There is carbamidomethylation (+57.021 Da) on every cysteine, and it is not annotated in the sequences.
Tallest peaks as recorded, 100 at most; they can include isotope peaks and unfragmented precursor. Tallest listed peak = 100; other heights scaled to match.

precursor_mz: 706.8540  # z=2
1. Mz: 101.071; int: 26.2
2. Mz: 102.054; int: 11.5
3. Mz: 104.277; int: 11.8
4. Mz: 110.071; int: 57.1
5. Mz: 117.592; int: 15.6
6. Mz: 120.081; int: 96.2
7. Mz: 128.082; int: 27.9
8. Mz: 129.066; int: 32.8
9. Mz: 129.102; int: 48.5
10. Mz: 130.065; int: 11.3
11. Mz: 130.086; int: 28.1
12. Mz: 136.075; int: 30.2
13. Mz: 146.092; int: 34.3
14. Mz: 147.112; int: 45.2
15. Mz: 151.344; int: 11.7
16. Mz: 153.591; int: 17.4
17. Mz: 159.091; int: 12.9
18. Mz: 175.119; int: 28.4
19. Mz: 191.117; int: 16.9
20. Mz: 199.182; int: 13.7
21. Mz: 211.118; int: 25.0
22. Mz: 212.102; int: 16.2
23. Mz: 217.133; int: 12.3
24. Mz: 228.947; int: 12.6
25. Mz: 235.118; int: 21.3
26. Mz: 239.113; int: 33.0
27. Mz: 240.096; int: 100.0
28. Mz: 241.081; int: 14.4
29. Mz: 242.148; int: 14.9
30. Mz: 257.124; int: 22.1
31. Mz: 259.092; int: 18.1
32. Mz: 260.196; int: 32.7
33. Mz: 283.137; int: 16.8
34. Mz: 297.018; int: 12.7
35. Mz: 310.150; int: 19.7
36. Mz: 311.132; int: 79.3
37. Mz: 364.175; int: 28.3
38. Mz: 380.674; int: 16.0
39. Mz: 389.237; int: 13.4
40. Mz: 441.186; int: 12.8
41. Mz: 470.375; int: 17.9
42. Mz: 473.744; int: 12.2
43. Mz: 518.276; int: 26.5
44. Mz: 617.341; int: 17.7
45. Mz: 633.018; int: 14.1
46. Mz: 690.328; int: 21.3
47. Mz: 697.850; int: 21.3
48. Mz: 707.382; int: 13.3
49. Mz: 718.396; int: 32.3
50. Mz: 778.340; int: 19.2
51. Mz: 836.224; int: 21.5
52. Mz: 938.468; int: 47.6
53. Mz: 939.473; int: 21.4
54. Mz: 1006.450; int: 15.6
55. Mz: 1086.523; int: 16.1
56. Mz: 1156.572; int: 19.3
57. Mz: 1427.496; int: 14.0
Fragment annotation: 101.071 -> a1, 102.054 -> imm E, 120.081 -> imm F, 129.102 -> y1-H2O, 130.086 -> y1-NH3, 136.075 -> imm Y, 147.112 -> y1, 239.113 -> b2-H2O, 240.096 -> b2-NH3, 241.081 -> internal EE-H2O, 257.124 -> b2, 259.092 -> internal EE, 260.196 -> y2, 310.150 -> b3-H2O, 311.132 -> b3-NH3, 389.237 -> y3, 518.276 -> y4, 617.341 -> y5, 697.850 -> precursor-H2O^2+, 718.396 -> y6, 778.340 -> b7-H2O, 938.468 -> y8, 939.473 -> y8 isotope, 1006.450 -> b9-H2O, 1156.572 -> y10
Top candidate: QQAFGYTVEELK (prob. 99%)
Calculated monoisotopic mass: 1411.6983 Da; Error: -3.5 ppm; Explained intensity: 58%; Bond coverage: 8 of 11; Precursor neutral mass: 1411.693 Da

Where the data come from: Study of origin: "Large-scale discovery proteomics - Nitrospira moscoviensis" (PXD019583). In terms of species, the sample is from Nitrospira moscoviensis. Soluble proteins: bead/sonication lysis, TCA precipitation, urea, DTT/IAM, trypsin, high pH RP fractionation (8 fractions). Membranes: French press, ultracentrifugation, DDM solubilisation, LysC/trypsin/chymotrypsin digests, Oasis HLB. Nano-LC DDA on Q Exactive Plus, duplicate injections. Proteins were digested with trypsin.